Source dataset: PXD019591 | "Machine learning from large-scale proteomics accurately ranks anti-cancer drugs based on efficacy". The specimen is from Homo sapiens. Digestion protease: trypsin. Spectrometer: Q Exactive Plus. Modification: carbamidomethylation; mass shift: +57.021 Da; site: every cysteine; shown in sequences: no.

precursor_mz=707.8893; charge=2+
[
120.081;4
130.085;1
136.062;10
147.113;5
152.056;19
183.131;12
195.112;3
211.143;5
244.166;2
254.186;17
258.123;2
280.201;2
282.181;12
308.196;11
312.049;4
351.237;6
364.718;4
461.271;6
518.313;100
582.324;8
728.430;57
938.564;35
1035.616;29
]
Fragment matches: 147.113: y(1) +K | 461.271: y(4) +SNI | 728.430: y(7) +PAV | 364.718: y(7)²⁺ | 938.564: y(9) +PI | 1035.616: y(10) +P | 518.313: y(10)²⁺ | 130.085: y(1)-NH3 | 282.181: b(3)-H3PO4 | 195.112: int(PP) | 211.143: int(LP) | 308.196: int(LPP) | 582.324: int(PAVSNI)
Top hit: VS[Phospho]LPPIPAVSNIK
Conf.: 90%
Molecular formula: C62H108N15O20P | Theoretical neutral mass: 1413.7633 Da | Error: +0.6 ppm | Bond coverage: 5 of 12 | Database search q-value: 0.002 | Protein: Ubiquitin-associated protein 1 (UBAP1, Q9NZ09) | Protein positions: 252-264 | Protein's organism: Homo sapiens | Neutral mass: 1413.764 Da | Order taken from the database: V1-L3, P5-I6, P7-V9, S10-I12